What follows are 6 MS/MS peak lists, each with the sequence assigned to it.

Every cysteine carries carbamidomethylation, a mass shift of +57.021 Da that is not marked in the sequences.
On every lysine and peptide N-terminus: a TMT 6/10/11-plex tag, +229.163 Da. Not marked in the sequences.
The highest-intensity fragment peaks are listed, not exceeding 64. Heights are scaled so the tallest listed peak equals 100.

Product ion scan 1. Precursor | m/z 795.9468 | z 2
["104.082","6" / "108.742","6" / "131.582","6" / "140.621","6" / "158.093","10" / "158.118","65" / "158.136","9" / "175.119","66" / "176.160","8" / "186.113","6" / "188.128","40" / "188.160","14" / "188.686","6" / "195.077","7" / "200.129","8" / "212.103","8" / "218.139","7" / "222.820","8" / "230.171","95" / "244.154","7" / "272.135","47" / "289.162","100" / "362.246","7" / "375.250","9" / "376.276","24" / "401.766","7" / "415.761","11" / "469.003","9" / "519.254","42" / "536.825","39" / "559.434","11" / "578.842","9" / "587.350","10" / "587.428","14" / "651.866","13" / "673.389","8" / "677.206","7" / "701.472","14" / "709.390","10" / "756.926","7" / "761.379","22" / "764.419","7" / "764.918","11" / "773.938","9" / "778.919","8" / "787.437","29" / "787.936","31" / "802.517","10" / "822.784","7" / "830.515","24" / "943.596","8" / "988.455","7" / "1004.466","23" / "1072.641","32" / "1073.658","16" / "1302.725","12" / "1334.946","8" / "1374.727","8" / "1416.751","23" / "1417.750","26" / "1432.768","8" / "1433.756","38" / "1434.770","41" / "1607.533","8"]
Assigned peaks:
175.119: y1
289.162: y2
519.254: y4
761.379: y6
1004.466: y8
587.428: b1
701.472: b2
830.515: b3
943.596: b4
1072.641: b5
536.825: b5(2+)
587.350: b6(2+)
1302.725: b7
651.866: b7(2+)
158.093: y1-NH3
272.135: y2-NH3
559.434: a1
802.517: a3
787.437: prec-NH3(2+)
230.171: intact tag
787.936: prec-NH3(2+) iso1
Putative IDs:
1) KNELETENR	99%
Order not shown by the fragments: none

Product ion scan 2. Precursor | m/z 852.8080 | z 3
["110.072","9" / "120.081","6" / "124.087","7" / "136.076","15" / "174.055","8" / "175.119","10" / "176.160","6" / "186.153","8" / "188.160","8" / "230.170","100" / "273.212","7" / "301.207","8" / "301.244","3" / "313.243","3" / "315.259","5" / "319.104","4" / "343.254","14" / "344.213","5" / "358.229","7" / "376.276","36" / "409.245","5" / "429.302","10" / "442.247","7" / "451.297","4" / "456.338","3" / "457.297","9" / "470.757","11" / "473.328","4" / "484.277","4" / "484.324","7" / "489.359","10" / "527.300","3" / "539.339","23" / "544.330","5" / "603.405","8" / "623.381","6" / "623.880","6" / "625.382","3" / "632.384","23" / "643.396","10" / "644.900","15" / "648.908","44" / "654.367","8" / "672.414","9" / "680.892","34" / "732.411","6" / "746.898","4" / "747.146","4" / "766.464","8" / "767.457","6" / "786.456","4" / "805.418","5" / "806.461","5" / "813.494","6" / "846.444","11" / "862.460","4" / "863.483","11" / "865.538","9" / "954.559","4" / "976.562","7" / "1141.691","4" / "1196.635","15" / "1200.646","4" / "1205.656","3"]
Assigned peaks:
376.276: y1
489.359: y2
603.405: y3
766.464: y4
865.538: y5
1196.635: y8
301.207: b1
358.229: b2
457.297: b3
544.330: b4
643.396: b5
806.461: b6
863.483: b7
976.562: b8
623.381: b10(2+)
680.892: b11(2+)
846.444: b14(2+)
625.382: b5-H2O
273.212: a1
429.302: a3
136.076: imm. Y
230.170: intact tag
623.880: b10(2+) iso1
Putative IDs:
1) AGVSVYGIIRDSEDVYNLK	99%
Order not shown by the fragments: I9-R10, S12-D14

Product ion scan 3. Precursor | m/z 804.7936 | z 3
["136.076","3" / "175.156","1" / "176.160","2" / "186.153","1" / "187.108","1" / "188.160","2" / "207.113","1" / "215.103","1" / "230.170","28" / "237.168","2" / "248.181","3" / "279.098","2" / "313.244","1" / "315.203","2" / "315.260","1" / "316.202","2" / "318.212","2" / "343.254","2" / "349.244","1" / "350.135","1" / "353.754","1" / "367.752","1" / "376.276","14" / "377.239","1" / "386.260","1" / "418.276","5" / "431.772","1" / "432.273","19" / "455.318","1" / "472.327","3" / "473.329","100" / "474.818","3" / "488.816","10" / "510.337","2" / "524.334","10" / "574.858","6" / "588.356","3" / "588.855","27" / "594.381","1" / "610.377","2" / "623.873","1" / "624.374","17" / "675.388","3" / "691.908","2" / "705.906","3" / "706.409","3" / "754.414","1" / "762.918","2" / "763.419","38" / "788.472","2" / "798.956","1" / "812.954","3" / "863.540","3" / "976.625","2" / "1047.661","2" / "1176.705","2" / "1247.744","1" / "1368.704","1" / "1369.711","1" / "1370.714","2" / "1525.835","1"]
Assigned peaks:
376.276: y1
473.329: y2
237.168: y2(2+)
588.356: y3
675.388: y4
788.472: y5
377.239: b1
367.752: b2(2+)
863.540: b3
432.273: b3(2+)
976.625: b4
488.816: b4(2+)
1047.661: b5
524.334: b5(2+)
1176.705: b6
588.855: b6(2+)
1247.744: b7
624.374: b7(2+)
705.906: b8(2+)
1525.835: b9
763.419: b9(2+)
812.954: b10(2+)
455.318: y2-H2O
754.414: b9-H2O(2+)
349.244: a1
187.108: internal-DV-CO
215.103: internal-DV
279.098: internal-YD
350.135: internal-AYD
136.076: imm. Y
230.170: intact tag
706.409: b8(2+) iso1
Putative IDs:
1) FKEIAEAYDVLSDPK	99%
Order not shown by the fragments: none

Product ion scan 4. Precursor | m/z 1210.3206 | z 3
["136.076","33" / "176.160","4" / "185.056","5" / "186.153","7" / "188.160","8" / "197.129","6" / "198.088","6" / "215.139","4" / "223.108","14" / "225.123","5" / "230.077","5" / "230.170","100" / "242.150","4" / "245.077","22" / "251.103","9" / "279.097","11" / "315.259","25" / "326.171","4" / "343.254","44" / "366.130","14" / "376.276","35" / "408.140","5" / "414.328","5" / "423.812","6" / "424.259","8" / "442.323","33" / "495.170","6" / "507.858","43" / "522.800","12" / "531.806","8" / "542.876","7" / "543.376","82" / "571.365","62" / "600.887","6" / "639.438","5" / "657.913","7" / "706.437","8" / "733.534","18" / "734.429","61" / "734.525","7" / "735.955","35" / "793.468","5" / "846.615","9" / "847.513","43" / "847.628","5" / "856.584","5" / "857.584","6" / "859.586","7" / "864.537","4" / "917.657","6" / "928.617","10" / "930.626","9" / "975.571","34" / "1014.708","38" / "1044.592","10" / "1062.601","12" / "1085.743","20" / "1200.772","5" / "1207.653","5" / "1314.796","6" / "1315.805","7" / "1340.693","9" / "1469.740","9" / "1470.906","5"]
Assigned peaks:
376.276: y1
733.534: y2
846.615: y3
423.812: y3(2+)
917.657: y4
1014.708: y5
507.858: y5(2+)
1085.743: y6
543.376: y6(2+)
1200.772: y7
600.887: y7(2+)
657.913: y8(2+)
1470.906: y10
735.955: y10(2+)
793.468: y11(2+)
343.254: b1
442.323: b2
571.365: b3
734.429: b4
847.513: b5
975.571: b6
1062.601: b7
1340.693: b9
1469.740: b10
1044.592: b7-H2O
1207.653: b8-H2O
315.259: a1
414.328: a2
706.437: a4
197.129: internal-IT-H2O
215.139: internal-IT
223.108: internal-SY-CO
230.077: internal-ND
242.150: internal-LQ
245.077: internal-DE
251.103: internal-SY
279.097: internal-YD
366.130: internal-SYD
408.140: internal-YDE
495.170: internal-SYDE
639.438: internal-PALK
136.076: imm. Y
230.170: intact tag
Putative IDs:
1) IVEYLQSYDEITAMTGDGVNDAPALKK	99%
Order not shown by the fragments: Y8-D9, I11-G16, G18-V19

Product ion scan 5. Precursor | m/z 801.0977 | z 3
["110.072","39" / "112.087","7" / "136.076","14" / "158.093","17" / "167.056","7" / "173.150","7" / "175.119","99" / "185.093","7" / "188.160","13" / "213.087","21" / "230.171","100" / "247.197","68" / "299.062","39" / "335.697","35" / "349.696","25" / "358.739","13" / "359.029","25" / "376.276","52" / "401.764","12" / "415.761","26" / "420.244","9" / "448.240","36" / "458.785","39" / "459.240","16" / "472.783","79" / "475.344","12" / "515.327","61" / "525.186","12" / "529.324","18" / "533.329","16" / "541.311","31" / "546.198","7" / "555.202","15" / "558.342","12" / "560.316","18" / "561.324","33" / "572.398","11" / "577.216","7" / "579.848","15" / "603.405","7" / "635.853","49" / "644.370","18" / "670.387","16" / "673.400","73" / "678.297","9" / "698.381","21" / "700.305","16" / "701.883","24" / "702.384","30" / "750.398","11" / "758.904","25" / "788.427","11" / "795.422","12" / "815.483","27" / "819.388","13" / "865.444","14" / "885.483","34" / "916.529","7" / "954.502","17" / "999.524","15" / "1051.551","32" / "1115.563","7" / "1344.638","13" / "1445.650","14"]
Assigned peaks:
175.119: y1
560.316: y5
673.400: y6
788.427: y7
885.483: y8
999.524: y9
1344.638: y12
358.739: b2(2+)
415.761: b3(2+)
472.783: b4(2+)
529.324: b5(2+)
579.848: b6(2+)
644.370: b7(2+)
701.883: b8(2+)
758.904: b9(2+)
158.093: y1-NH3
635.853: b7-NH3(2+)
750.398: b9-NH3(2+)
795.422: prec-NH3(3+)
112.087: imm. R-NH3
230.171: intact tag
702.384: b8(2+) iso1
Putative IDs:
1) KENNLTEDNPDLSVAQR	99%
Order not shown by the fragments: K1-E2, S13-Q16

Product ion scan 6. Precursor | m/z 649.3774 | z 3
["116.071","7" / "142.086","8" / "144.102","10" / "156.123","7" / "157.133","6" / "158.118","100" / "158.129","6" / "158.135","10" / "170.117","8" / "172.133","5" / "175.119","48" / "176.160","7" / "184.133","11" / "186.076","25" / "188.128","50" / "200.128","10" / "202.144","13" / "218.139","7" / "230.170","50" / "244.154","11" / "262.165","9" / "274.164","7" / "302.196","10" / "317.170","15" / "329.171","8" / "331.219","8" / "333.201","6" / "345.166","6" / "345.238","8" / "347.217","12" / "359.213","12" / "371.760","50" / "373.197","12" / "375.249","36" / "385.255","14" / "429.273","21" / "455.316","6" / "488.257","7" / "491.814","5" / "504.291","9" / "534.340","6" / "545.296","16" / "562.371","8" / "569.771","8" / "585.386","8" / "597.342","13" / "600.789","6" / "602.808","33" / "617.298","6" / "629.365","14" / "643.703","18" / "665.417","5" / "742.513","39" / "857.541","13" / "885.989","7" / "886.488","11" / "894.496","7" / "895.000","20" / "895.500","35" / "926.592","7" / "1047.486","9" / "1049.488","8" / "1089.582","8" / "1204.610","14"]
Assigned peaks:
175.119: y1
385.255: y3
742.513: y4
371.760: y4(2+)
857.541: y5
429.273: y5(2+)
665.417: y7(2+)
359.213: b1
488.257: b2
617.298: b3
1089.582: b5
545.296: b5(2+)
1204.610: b6
602.808: b6(2+)
331.219: a1
643.703: prec-NH3(3+)
230.170: intact tag
Putative IDs:
1) EEEKDDKPIR	99%
Order not shown by the fragments: K4-D5, P8-I9

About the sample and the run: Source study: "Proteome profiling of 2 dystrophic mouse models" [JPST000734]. Taxon: Mus musculus. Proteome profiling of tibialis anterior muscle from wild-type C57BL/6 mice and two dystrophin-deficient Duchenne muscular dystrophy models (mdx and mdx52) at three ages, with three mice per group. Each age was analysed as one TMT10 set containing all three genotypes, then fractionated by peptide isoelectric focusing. Muscle cryosections lysed in SDS, filter-aided digestion with trypsin, TMT10plex labelling, IPG-IEF pH 3.7-4.9 peptide fractionation; nanoLC C18 with DMSO/formic acid gradient, Q Exactive data-dependent top-5 HCD. The proteins had been digested by trypsin. Instrument: Q Exactive, HCD.